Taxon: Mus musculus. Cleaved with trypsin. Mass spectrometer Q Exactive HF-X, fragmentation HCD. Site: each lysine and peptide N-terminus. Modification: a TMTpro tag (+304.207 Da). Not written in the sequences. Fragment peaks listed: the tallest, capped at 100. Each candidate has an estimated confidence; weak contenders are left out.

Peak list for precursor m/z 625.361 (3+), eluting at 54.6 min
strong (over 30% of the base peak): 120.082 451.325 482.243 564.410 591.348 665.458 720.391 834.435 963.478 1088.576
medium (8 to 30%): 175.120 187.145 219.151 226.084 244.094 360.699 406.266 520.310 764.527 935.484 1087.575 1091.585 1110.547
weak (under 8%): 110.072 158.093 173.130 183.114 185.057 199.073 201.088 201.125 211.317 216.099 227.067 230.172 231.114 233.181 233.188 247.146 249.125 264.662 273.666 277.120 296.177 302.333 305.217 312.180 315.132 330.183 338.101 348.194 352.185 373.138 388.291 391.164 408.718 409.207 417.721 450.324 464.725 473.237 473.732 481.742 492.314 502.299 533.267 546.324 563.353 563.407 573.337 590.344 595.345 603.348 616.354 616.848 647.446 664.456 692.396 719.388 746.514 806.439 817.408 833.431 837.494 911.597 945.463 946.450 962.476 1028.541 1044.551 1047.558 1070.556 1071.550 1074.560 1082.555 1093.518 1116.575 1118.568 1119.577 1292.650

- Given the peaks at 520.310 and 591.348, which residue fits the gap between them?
  With a residue mass of 71.037, alanine (A) matches the gap of 71.038.

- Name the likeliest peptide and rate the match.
  * TNAENEFVTIK, firm, 99%

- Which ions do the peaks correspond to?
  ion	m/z
y1	451.325
y2	564.410
y3	665.458
y4	764.527
y5	911.597
b1	406.266
b2	520.310
b3	591.348
b4	720.391
b5	834.435
b6	963.478
b7	1110.547
y3-H2O	647.446
y4-H2O	746.514
b2-H2O	502.299
b3-H2O	573.337
b5-NH3	817.408
b6-H2O	945.463
b6-NH3	946.450
b7-NH3	1093.518
b9-H2O	1292.650
a2	492.314
a3	563.353
a4	692.396
a5	806.439
a6	935.484
a7	1082.555
internal VT-CO	173.130
internal VT-H2O	183.114
internal AE	201.088
internal VT	201.125
internal EN-CO	216.099
internal FV-CO	219.151
internal EN-H2O	226.084
internal EN	244.094
internal FV	247.146
internal EF-CO	249.125
internal EF	277.120
internal NAE	315.132
internal FVT-H2O	330.183
internal FVT	348.194
internal ENE	373.138
internal NEF	391.164
F immonium	120.082
whole tag	305.217